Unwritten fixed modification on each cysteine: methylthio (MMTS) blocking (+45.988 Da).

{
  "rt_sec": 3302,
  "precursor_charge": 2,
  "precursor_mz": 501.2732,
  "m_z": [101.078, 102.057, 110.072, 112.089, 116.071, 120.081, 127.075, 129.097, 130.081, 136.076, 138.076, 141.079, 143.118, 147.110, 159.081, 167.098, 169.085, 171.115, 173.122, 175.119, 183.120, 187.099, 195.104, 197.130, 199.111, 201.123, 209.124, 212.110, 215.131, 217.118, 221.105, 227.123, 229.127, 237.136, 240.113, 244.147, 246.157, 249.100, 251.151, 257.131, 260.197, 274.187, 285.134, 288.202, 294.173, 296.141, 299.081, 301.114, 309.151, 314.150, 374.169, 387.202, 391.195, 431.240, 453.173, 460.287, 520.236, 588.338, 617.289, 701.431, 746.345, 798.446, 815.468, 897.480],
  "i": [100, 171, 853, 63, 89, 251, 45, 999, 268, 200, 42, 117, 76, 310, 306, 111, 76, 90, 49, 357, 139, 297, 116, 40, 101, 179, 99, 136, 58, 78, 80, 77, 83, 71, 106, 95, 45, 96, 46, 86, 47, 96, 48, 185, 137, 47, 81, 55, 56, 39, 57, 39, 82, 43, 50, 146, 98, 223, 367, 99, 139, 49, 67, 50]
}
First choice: DANLQTLAR [highly likely, 90%]
Chemical formula: C41H72N14O15
Calculated mass: 1000.5302 Da
Error: +1.7 ppm
Backbone bonds with an ion: 5 of 8
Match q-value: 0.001
Explained peaks:
ion	m/z
y1	175.119
y2-NH3	229.127
y2	246.157
b3	301.114
y4	460.287
y6	701.431
y7-NH3	798.446
y7	815.468

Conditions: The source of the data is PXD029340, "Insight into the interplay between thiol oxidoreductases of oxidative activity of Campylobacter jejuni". Sample origin: Campylobacter jejuni subsp. jejuni 81116. Conditions of this sample: strain: 81116; genome: CP000814; material: cells; extract: periplasmic proteins (osmotic shock, TCA precipitation); medium: BHI with 5% fetal bovine serum; time: 16-18 h; setting: microaerobic, 37 °C. The digesting enzyme was trypsin. MS instrument: Q Exactive.